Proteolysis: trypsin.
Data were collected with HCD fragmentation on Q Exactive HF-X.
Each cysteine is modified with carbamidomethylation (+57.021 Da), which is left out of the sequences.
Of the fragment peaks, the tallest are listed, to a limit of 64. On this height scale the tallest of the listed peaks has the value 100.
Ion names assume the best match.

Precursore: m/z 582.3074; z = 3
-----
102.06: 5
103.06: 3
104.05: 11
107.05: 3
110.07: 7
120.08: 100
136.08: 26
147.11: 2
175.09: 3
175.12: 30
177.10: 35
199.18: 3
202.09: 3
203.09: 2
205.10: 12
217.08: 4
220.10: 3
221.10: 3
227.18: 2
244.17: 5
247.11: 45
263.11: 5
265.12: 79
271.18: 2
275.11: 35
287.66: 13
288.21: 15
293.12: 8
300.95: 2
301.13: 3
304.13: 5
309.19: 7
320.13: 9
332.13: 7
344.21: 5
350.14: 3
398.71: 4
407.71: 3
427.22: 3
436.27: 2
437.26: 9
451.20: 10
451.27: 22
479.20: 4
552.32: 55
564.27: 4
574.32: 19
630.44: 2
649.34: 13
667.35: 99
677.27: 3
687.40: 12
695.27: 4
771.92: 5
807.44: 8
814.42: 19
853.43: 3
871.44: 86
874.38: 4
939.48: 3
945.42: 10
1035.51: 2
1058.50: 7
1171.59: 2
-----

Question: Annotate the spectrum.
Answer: y(1) 175.12, y(3) 437.26, y(4) 574.32, y(4)²⁺ 287.66, y(5) 687.40, y(5)²⁺ 344.21, y(7)²⁺ 436.27, y(13)²⁺ 771.92, y(14)²⁺ 807.44, b(2) 203.09, b(8) 874.38, b(9) 945.42, b(10) 1058.50, b(11) 1171.59, a(2) 175.09, immonium M 104.05, immonium H 110.07, immonium Y 136.08

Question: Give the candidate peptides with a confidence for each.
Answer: {"MAGDRLDDAIIHYVR": "almost certain, 99%"}
Probably mixed in: EYGFDTYIR [z=2] - y(2) 288.21, b(2) 293.12, b(3) 350.14, y(3) 451.27, y(4) 552.32, y(5) 667.35, y(6) 814.42, y(7) 871.44